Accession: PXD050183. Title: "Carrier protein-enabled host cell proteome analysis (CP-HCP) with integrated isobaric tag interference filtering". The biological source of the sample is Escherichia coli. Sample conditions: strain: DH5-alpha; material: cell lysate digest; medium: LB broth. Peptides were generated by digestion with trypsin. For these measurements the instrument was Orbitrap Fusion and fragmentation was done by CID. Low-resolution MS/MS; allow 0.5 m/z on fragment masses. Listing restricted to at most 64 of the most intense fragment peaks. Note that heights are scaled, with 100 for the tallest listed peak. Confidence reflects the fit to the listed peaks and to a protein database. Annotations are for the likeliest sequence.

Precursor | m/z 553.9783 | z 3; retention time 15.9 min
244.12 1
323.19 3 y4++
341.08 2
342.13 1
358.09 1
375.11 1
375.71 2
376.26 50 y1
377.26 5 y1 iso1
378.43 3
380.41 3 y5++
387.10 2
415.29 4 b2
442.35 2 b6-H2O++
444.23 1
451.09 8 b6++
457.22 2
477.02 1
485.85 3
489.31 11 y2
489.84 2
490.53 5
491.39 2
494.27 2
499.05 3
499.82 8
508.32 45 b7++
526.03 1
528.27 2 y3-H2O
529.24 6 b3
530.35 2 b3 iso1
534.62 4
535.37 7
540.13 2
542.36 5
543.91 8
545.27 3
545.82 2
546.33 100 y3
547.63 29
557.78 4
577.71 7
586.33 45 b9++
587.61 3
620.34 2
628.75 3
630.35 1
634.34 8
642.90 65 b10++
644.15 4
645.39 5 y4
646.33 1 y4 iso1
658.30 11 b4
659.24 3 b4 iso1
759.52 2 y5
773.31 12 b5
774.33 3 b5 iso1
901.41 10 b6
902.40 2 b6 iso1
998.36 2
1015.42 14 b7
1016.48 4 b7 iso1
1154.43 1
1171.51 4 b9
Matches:
  [+229.1629]-GQNEDQNVGIK[+229.1629]	0.99
Mods: a TMT 6/10/11-plex tag on the N-terminus and a TMT 6/10/11-plex tag on K11; Theoretical neutral mass: 1658.8993 Da; Precursor mass error: +8.3 ppm; Protein: Chaperonin GroEL (groEL, P0A6F7); Position in protein: 431-441; Observed mass: 1658.913 Da; Stretches of unproven order: G1-Q2